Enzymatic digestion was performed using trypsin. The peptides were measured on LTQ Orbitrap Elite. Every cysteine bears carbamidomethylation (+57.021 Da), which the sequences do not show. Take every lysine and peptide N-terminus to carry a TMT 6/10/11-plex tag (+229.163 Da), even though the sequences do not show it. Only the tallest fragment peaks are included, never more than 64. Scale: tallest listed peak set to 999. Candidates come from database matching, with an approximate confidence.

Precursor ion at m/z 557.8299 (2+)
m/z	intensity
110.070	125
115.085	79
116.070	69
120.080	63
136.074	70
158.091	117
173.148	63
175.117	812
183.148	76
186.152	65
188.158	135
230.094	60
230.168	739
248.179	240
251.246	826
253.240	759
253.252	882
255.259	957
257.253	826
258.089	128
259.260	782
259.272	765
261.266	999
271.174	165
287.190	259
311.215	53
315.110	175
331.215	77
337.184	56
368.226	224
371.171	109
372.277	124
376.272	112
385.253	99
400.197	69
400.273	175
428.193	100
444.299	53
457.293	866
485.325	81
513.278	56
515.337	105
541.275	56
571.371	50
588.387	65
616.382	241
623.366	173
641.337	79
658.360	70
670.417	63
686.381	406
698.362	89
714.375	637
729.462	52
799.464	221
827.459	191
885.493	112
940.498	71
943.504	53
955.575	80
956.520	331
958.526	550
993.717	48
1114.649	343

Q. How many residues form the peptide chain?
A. Its length is 8 residues.

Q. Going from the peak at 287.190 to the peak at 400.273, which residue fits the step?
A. The difference is 113.083, which corresponds to leucine or isoleucine (L/I), residue mass 113.084.

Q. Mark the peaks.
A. 175.12: y1, 658.36: y5, 287.19: b1, 400.27: b2, 457.29: b3, 714.38: b5, 827.46: b6, 158.09: y1-17, 271.17: y2-17, 641.34: y5-17, 698.36: y6-17, 372.28: a2, 686.38: a5, 799.46: a6, 1114.65: p, 315.11: internal GPC, 371.17: internal PCL, 428.19: internal LGPC, 230.17: intact tag

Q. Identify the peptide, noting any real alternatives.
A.
* GLGPCLLR [very high]
Further peaks fit a co-eluting peptide: TLATIPIR (2+, m/z 557.36): 385.25: y3, 444.30: b2, 515.34: b3, 616.38: b4, 670.42: y6, 729.46: b5